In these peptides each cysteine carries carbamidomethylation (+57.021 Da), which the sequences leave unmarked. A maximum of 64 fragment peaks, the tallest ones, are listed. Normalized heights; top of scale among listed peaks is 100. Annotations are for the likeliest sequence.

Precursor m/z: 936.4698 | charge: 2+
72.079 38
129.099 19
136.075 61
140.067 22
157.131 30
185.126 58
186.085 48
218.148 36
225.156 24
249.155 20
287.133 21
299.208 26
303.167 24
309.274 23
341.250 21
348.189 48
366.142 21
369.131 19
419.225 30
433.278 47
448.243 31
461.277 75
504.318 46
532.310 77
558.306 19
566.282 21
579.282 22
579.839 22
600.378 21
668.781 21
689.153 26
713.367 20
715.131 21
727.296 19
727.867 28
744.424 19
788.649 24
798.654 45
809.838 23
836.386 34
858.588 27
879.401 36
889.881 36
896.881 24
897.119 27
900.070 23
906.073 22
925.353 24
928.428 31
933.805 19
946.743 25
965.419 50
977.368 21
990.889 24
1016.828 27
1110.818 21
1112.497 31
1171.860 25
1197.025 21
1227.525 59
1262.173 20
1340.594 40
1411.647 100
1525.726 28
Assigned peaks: y2 +AK (218.148), y4 +ET (448.243), y5 +M (579.282), y7 +QE (836.386), y8 +E (965.419), y9 +F (1112.497), y10 +D (1227.525), y11 +L (1340.594), y12 +A (1411.647), b2 +LA (185.126), b3 +Y (348.189), b4 +I (461.277), b5 +A (532.310), a2 (157.131), a5 (504.318), Y immonium (136.075)
Leading candidate: LAYIALDFEQEMETAK
Reliability: 90%
Other possibilities: none in contention
Elemental formula: C84H130N18O28S
Calculated mass: 1870.9023 Da
Error: +12.2 ppm
Matched intensity: 40%
Cleavages seen: 11 of 15
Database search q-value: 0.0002
Measured neutral mass: 1870.925 Da

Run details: Source species: Morus alba. Sample details: material: suspension culture cells; extract: total protein, phenol extraction, tryptic digest. Digestion: trypsin. The measurements used 6550 iFunnel Q-TOF LC/MS as the mass spectrometer and CID for fragmentation.